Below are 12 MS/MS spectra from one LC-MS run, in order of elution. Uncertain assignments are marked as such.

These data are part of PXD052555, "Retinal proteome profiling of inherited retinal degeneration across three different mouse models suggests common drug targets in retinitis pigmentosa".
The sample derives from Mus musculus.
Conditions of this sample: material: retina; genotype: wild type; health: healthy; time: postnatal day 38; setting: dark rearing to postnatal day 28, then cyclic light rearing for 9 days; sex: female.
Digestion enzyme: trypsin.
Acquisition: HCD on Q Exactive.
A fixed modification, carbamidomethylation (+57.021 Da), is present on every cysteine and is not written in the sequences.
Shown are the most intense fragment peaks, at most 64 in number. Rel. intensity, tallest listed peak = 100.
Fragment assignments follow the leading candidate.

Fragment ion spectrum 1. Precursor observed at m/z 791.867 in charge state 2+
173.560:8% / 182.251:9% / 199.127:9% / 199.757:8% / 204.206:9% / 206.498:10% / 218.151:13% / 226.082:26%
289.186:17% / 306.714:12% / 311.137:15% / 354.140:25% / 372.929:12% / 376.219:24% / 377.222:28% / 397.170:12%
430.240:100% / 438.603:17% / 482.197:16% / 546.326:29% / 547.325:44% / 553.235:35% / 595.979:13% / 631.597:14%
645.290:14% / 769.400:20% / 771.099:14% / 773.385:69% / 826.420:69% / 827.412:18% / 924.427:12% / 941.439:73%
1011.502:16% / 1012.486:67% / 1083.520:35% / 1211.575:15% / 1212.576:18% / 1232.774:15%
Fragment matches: 430.240 y4 | 941.439 y9 | 826.420 y8 | 1012.486 y10 | 1083.520 y11 | 553.235 b5-H2O | 226.082 b2-H2O | 354.140 b3-H2O | 769.400 y7 | 1212.576 y12 iso1 | 482.197 b4-H2O | 1211.575 y12 | 924.427 y9-NH3
Top hit: ENQQAAN(deam)GPNQPSAR
Probability: 99%
Monoisotopic mass: 1581.7132 Da
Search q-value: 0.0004
Neutral mass: 1581.719 Da

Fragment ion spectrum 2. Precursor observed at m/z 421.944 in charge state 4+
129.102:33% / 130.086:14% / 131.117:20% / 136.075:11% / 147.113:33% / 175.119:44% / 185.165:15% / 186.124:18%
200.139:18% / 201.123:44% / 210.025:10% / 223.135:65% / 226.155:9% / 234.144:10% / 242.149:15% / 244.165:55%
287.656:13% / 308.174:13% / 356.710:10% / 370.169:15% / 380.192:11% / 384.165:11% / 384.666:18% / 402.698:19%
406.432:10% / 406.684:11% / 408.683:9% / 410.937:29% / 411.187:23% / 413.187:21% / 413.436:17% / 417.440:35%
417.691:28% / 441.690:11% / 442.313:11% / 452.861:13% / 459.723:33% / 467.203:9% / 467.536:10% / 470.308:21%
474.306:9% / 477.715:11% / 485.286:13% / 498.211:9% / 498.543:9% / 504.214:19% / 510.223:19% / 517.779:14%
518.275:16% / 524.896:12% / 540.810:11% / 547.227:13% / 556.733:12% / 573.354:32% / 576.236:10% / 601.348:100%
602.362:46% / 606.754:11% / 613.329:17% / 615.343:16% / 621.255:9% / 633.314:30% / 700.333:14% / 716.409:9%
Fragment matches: 223.135 y3++ | 175.119 y1 | 417.440 precursor-H2O++++ | 459.723 y7++ | 417.691 precursor-NH3++++ | 402.698 y6++ | 242.149 b2 | 452.861 y11+++ | 287.656 y4++
Top hit: LQSIGTENTEENRR + a calcium ion in place of two protons (+37.947 Da) (site open)
Probability: 90%
Neutral mass: 1683.747 Da

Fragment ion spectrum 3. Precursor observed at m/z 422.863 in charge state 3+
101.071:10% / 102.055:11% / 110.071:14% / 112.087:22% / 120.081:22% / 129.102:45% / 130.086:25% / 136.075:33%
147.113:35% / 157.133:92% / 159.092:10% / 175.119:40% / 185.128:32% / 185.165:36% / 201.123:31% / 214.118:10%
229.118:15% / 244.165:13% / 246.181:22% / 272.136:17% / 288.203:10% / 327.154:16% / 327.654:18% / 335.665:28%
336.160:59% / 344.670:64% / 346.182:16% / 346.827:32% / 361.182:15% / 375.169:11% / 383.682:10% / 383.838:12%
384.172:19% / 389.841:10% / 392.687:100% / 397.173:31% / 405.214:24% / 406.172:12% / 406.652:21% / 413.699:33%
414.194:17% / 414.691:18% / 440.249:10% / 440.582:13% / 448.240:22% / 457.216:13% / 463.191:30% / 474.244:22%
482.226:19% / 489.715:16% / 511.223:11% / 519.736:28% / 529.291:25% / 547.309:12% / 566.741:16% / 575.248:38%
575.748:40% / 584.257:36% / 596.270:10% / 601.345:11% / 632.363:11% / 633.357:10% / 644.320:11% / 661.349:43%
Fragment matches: 175.119 y1 | 575.748 y10-NH3++ | 575.248 y10-H2O++ | 584.257 y10++ | 346.827 y9+++ | 201.123 a2 | 463.191 y8++ | 519.736 y9++ | 474.244 y4 | 112.087 Imm-R-NH3 | 406.652 y7++ | 272.136 y2-NH3 | 346.182 y3 | 229.118 b2 | 457.216 y4-NH3 | 102.055 Imm-E | 511.223 y9-NH3++ | 389.841 y10+++ | 101.071 Imm-Q
Top hit: VEIIANDQGNR + a calcium ion in place of two protons (+37.947 Da) (site open)
Probability: 90%
Neutral mass: 1265.567 Da

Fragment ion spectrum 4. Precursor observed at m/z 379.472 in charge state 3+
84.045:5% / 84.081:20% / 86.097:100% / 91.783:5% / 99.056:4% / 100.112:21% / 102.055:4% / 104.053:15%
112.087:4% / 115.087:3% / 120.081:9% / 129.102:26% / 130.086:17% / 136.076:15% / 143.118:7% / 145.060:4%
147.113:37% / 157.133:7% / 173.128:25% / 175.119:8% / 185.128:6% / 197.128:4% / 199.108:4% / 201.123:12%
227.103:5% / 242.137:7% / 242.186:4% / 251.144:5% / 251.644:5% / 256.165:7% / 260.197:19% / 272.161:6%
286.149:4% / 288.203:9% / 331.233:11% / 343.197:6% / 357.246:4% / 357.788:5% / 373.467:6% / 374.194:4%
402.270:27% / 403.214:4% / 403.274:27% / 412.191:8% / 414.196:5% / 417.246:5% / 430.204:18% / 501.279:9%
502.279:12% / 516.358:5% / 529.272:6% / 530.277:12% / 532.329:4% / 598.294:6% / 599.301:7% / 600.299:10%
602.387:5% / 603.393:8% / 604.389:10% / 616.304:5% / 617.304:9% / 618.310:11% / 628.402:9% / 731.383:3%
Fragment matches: 86.097 Imm-L/I | 120.081 Imm-F | 288.203 y2 | 175.119 y1 | 373.467 precursor-H2O+++ | 417.246 y3 | 84.045 Imm-E-H2O | 145.060 b2 | 102.055 Imm-E | 112.087 Imm-R-NH3
Top hit: GSDFDCELR and a calcium ion in place of two protons (+37.947 Da), position not fixed by the fragments
Probability: 25%
Also possible: none of these (75%)
Neutral mass: 1135.394 Da

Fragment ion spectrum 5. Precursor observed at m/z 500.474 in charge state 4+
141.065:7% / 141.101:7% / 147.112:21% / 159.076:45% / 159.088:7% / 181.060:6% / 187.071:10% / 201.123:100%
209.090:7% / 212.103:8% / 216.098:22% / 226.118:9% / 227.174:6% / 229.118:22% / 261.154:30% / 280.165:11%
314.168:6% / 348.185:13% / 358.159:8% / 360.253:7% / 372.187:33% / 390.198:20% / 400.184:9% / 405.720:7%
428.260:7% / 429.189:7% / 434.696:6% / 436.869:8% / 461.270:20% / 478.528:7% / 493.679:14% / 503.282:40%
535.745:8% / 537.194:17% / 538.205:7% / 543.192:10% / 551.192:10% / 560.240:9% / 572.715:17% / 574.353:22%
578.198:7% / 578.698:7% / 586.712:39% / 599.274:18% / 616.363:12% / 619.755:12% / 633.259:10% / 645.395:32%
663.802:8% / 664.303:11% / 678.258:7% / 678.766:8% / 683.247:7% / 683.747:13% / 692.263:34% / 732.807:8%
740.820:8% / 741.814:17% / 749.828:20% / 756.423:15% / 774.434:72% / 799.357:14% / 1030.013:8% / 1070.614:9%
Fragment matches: 159.076 a2 | 503.282 y4 | 372.187 y3-H2O | 261.154 y2 | 147.112 y1 | 390.198 y3 | 749.828 y14++ | 799.357 y15++ | 616.363 y5 | 664.303 y12++ iso1 | 187.071 b2 | 740.820 y14-H2O++ | 663.802 y12++ | 405.720 y7-NH3++
Top hit: DATNVGDEGGFAPNILENK, carrying a calcium ion in place of two protons (+37.947 Da) at an undetermined site
Probability: 90%
Protein match: Alpha-enolase (Eno1, P17182)
Neutral mass: 1997.867 Da

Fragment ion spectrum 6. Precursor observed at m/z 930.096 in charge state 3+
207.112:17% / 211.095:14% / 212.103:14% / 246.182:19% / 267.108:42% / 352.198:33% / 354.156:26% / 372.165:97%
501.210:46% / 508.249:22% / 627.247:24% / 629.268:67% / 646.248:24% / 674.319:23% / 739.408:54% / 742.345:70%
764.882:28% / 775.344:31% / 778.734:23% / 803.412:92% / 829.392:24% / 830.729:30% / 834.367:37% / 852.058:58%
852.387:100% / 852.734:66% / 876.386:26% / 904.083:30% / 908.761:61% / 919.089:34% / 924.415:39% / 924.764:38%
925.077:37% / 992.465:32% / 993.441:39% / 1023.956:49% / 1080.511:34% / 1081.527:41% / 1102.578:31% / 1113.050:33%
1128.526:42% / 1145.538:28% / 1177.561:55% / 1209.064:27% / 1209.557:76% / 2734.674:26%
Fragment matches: 852.387 y22+++ iso1 | 372.165 b3 | 803.412 y7 | 742.345 b6 | 629.268 b5 | 908.761 precursor-CH4SO+++ | 852.058 y22+++ | 739.408 y7-CH4SO | 1023.956 y18++ | 501.210 b4 | 1128.526 b10 | 993.441 b17++ | 924.415 precursor-NH3+++ | 1080.511 y19++ | 1209.064 y21++ | 354.156 b3-H2O | 829.392 b7 | 508.249 int. HEQL | 246.182 y2 | 207.112 a2
Top hit: AYHEQLSVAEITNACFEPANQM(ox)VK with a sodium ion in place of a proton (+21.982 Da) (unlocalised)
Probability: 30%
Also possible: AYHEQLSVAEITNACFEP(ox)ANQMVK + a sodium ion in place of a proton (+21.982 Da) (site open) (10%); none of these (60%)
Positional isomers that this scan does not fully resolve.
Neutral mass: 2787.266 Da

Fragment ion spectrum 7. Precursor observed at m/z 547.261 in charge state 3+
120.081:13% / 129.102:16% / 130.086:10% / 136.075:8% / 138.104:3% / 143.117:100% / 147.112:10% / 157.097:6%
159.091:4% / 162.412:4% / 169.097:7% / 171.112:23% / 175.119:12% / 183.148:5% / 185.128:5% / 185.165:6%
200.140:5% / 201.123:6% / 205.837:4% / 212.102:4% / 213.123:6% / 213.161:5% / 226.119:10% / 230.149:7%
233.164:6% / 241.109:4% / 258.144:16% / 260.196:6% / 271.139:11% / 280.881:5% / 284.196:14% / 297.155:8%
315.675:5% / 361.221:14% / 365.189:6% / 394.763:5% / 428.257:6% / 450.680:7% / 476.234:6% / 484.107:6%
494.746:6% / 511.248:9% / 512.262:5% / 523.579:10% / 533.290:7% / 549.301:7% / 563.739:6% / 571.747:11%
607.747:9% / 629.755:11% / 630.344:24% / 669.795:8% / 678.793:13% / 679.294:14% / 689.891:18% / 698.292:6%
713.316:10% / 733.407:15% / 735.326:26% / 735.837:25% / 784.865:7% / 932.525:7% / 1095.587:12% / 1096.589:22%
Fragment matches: 143.117 a2 | 735.326 y13++ | 171.112 b2 | 284.196 b3 | 679.294 y12++ iso1 | 361.221 y3 | 678.793 y12++ | 175.119 y1 | 571.747 y10++ | 523.579 y14+++ | 669.795 y12-H2O++ | 450.680 y8++ | 784.865 y14++
Top hit: AVLVDLEPGTMDSVR, carrying a calcium ion in place of two protons (+37.947 Da) at an undetermined site
Probability: 90%
Neutral mass: 1638.761 Da

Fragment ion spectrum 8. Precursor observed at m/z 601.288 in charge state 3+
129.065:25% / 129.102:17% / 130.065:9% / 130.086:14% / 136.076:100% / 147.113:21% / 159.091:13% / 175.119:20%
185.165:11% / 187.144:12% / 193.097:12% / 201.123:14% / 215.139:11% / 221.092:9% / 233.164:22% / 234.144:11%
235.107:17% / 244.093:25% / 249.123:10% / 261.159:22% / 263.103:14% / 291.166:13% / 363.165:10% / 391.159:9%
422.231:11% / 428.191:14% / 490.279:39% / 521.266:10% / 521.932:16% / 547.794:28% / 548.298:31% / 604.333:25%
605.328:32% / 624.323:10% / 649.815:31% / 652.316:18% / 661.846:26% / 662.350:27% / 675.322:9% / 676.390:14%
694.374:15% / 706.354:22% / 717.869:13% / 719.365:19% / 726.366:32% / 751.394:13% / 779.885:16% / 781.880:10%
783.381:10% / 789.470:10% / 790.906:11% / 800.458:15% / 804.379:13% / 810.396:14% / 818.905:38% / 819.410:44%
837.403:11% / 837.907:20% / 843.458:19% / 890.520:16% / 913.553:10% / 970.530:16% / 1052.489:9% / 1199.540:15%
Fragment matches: 605.328 y7 | 548.298 y6 | 649.815 y13++ | 244.093 b3 | 129.065 b2 | 706.354 y14++ | 147.113 y1 | 837.907 y16++ iso1 | 719.365 y8 | 129.102 y1-H2O | 779.885 y15++ | 1199.540 y12 | 130.086 y1-NH3 | 291.166 y3 | 837.403 y16++ | 234.144 y2 | 363.165 a4 | 391.159 b4
Top hit: GADFLVTEVENGGSLGSK and a sodium ion in place of a proton (+21.982 Da), position not fixed by the fragments
Probability: 90%
Protein match: Pyruvate kinase PKM (Pkm, P52480)
Neutral mass: 1800.842 Da

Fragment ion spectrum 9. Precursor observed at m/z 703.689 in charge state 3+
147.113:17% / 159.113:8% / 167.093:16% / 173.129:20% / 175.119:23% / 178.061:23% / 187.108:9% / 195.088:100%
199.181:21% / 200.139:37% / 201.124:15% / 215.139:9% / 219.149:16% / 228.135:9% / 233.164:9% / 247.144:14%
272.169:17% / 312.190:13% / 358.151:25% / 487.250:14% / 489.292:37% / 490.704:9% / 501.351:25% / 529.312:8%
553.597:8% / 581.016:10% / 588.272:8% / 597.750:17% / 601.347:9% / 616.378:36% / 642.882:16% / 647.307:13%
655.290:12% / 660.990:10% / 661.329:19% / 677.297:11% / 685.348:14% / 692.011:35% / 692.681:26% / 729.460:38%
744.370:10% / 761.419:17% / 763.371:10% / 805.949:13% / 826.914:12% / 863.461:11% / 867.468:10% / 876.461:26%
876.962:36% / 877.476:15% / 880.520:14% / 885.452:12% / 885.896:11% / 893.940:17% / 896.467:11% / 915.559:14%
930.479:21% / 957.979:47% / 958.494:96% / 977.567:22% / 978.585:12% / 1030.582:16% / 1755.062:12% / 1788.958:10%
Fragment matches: 195.088 b2 | 957.979 y17++ | 729.460 y6 | 876.962 y16++ iso1 | 616.378 y5 | 876.461 y16++ | 358.151 b3 | 501.351 y4 | 147.113 y1 | 597.750 b11++ | 761.419 y14++ | 167.093 a2 | 1030.582 y9 | 915.559 y8 | 490.704 b9++
Top hit: GHYTEGAELVDSVLDVVRK with a sodium ion in place of a proton (+21.982 Da) (unlocalised)
Probability: 90%
Neutral mass: 2108.045 Da

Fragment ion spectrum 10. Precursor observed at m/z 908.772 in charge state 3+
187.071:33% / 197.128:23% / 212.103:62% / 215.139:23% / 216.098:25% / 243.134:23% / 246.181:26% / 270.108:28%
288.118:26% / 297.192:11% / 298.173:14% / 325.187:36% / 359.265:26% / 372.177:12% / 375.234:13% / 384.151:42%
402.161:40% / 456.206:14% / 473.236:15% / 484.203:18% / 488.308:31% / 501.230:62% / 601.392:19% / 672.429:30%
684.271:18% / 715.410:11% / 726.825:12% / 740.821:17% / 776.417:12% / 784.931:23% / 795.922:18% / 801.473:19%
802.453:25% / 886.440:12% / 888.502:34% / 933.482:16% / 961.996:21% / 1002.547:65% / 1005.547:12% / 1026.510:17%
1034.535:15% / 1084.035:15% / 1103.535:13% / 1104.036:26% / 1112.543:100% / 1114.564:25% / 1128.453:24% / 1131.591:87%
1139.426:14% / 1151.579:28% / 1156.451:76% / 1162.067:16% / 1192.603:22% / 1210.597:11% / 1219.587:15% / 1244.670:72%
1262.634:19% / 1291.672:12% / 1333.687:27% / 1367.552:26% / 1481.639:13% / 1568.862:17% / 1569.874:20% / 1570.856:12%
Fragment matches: none made
Top hit: none found
Neutral mass: 2723.294 Da

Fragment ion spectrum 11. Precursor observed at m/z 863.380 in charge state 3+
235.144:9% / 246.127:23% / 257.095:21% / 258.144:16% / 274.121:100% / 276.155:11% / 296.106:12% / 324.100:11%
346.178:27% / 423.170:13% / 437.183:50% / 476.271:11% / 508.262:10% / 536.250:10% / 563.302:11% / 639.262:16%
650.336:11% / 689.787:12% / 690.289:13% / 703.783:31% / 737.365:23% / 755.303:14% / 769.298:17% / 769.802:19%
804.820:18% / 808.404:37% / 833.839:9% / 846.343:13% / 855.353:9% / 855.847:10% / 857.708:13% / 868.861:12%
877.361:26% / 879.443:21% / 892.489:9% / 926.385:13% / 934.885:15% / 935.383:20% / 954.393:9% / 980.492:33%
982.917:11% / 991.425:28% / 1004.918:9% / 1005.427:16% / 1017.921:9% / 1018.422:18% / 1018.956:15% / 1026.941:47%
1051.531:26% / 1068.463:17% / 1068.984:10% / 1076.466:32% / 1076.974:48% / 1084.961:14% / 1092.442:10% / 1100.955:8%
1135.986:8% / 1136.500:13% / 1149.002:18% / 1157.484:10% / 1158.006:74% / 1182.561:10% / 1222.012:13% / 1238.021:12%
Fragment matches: 274.121 b2 | 1158.006 y21++ | 437.183 b3 | 1076.974 y20++ iso1 | 1026.941 y19++ | 808.404 y8 | 980.492 y10 | 1076.466 y20++ | 991.425 y18++ | 1051.531 y11 | 246.127 a2 | 737.365 y7 | 879.443 y9 | 935.383 y17++ iso1 | 1149.002 y21-H2O++ | 1018.422 y19-NH3++ | 258.144 y2-H2O | 934.885 y17++ | 423.170 int. CYV | 857.708 precursor-NH3+++ | 1238.021 y22++ | 296.106 int. CY-CO | 650.336 y6 | 324.100 int. CY | 276.155 y2 | 982.917 y18-NH3++ | 476.271 y4 | 563.302 y5 | 1182.561 y12 | 536.250 b4 | 508.262 a4
Top hit: LCYVALDFEQEMATAASSSSLEK with a calcium ion in place of two protons (+37.947 Da) (unlocalised)
Probability: 90%
Neutral mass: 2587.118 Da

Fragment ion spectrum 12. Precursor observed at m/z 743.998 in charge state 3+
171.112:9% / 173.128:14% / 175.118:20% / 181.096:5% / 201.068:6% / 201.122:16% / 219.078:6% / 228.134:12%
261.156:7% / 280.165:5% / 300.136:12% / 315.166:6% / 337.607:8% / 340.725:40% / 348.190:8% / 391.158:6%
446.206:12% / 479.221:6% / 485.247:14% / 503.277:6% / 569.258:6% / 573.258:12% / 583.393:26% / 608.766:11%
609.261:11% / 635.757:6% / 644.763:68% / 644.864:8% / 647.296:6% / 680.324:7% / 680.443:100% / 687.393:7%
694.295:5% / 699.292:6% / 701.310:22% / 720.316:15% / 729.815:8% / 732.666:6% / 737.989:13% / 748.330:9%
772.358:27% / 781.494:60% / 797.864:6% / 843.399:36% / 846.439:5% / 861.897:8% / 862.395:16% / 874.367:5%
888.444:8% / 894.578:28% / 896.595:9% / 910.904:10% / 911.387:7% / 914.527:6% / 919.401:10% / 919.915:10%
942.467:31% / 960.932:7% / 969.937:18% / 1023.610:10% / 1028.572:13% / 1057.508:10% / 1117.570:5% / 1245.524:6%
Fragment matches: 843.399 y7 | 942.467 y8 | 772.358 y6 | 701.310 y18+++ | 175.118 y1 | 969.937 y17++ | 862.395 y15++ iso1 | 720.316 y19+++ | 485.247 y3 | 737.989 precursor-H2O+++ | 910.904 y16-NH3++ | 919.401 y16++ | 748.330 y13++ | 861.897 y15++ | 960.932 y17-H2O++ | 797.864 y14++
Top hit: AGYTDQVVIGMDVAASEFYR with a calcium ion in place of two protons (+37.947 Da); the site is not settled
Probability: 90%
Protein match: Alpha-enolase (Eno1, P17182)
Neutral mass: 2228.972 Da